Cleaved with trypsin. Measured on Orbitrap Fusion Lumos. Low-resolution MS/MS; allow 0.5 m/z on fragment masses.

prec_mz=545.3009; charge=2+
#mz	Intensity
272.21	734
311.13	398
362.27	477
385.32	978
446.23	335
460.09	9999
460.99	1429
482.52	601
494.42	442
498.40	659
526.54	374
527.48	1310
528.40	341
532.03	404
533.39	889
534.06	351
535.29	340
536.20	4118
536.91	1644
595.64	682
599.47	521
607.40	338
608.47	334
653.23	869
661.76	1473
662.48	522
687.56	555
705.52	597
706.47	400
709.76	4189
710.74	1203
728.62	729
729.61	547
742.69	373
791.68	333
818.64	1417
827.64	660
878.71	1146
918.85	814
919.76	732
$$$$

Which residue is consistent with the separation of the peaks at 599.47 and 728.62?
The residue mass of glutamate (E) is 129.04, which matches the gap of 129.15.

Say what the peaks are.
272.21,y2 +PR
385.32,y3 +L
498.40,y4 +L
599.47,y5 +T
728.62,y6 +E
827.64,y7 +V
362.27,b3 +DFV
705.52,b6 +ETL
818.64,b7 +L
687.56,b6-H2O
536.20,precursor-H2O++

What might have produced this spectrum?
  DFVETLLPR, probability 99%

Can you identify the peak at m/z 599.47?
The peak at m/z 599.47 is y5: the last 5 residues (TLLPR), charge 1+.

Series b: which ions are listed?
b3, b6 and b7.